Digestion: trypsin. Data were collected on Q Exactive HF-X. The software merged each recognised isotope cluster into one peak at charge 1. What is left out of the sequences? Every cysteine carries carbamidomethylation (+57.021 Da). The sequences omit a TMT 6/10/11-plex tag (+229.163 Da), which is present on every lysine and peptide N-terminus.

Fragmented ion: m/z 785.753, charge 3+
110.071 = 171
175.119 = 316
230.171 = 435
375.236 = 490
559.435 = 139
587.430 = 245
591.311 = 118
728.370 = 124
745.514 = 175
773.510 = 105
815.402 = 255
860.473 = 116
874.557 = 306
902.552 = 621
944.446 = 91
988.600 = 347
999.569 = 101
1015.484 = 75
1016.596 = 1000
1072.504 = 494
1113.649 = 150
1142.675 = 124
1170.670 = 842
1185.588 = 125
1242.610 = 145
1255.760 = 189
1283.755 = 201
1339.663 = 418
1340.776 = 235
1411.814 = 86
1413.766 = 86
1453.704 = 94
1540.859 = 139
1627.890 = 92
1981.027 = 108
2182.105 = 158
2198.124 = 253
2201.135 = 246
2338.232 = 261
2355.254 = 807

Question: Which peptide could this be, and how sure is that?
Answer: KWENPGLGAESHTDSLR (confidence 99%)

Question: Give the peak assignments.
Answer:
b4: 1016.596
b6: 1170.670
parent: 2355.254
b3: 902.552
y10: 1072.504
y3: 375.236
whole tag: 230.171
y13: 1339.663
a4: 988.600
y1: 175.119
a3: 874.557
y7: 815.402
b1: 587.430
b8: 1340.776
b7: 1283.755
a7: 1255.760
a2: 745.514
H immonium: 110.071
b5: 1113.649
y12: 1242.610
b10: 1540.859
a1: 559.435
y11: 1185.588
y6: 728.370
a6: 1142.675
y5: 591.311
b14: 1981.027
b2: 773.510
b4-NH3: 999.569
y14: 1453.704
b11: 1627.890
y8: 944.446
b9: 1411.814
y9: 1015.484